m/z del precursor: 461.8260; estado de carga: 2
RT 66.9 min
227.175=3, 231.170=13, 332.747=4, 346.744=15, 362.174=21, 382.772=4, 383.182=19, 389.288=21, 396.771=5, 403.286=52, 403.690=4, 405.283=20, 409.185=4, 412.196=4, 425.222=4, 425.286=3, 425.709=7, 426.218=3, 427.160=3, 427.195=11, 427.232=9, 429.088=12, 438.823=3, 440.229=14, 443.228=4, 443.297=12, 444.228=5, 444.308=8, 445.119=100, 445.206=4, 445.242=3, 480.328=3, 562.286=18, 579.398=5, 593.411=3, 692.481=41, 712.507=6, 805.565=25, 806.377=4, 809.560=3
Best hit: LPIRVLLV - favoured, 75%; alternatively LPLRVLIV - outside chance, 25%
The I/L forms fit the peaks equally well.
Neutral mass: 921.637 Da
Fragment matches for the leading candidate:
231.170 → y2
346.744 → b6^2
396.771 → y7-17^2
403.286 → b7^2
405.283 → y7^2
480.328 → b4
579.398 → b5
692.481 → b6
712.507 → y6
805.565 → b7
809.560 → y7

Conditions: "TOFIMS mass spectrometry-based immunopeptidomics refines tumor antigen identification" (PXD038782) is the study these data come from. The specimen is from Homo sapiens. The sample: extract: HLA ligand immunoaffinity purification; method: Orbitrap Fusion Lumos DDA. A protease was not used on the sample before the peptides were measured. MS2 fragmentation method: CID.